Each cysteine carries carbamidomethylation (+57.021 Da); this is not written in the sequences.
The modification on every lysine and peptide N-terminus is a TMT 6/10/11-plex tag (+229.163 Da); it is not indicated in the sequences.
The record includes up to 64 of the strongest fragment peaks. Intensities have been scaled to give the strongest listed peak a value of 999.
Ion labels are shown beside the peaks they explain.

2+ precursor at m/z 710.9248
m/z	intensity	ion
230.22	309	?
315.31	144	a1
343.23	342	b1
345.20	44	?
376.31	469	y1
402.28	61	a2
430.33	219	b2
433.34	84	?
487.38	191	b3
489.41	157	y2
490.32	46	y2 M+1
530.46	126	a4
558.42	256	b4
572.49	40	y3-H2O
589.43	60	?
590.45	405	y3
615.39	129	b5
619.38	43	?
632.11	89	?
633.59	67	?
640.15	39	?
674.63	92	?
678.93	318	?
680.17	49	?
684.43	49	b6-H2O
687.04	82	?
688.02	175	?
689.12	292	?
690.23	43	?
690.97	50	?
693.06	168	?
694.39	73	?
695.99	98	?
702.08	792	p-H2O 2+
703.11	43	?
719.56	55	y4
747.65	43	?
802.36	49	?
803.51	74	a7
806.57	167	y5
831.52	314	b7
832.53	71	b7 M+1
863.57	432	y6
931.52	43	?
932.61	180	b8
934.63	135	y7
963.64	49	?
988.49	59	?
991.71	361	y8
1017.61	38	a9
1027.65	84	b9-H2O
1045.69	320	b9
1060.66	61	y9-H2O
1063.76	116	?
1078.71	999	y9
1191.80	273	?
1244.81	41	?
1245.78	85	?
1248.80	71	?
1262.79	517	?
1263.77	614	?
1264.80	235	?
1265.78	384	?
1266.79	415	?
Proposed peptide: LSGAGSETLK
Est. probability: 0.99
Matched intensity: 56%
Cleavages seen: 9 of 9
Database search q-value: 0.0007
Peptide ends: one end was not made by the enzyme

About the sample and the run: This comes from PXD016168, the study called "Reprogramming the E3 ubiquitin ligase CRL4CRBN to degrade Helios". The biological source of the sample is Homo sapiens. The sample: run type: fraction series; strain: Jurkat; material: cells; health: T-cell acute lymphoblastic leukemia cell line; time: 4 hours; tmt channels: vehicle (DMSO) x3, ALV1 1 µM, ALV2 1 µM; fraction: 13. The proteins were cleaved with trypsin. Recorded with CID fragmentation (instrument: Orbitrap Fusion Lumos). The fragment scans are low resolution (about ±0.5 m/z).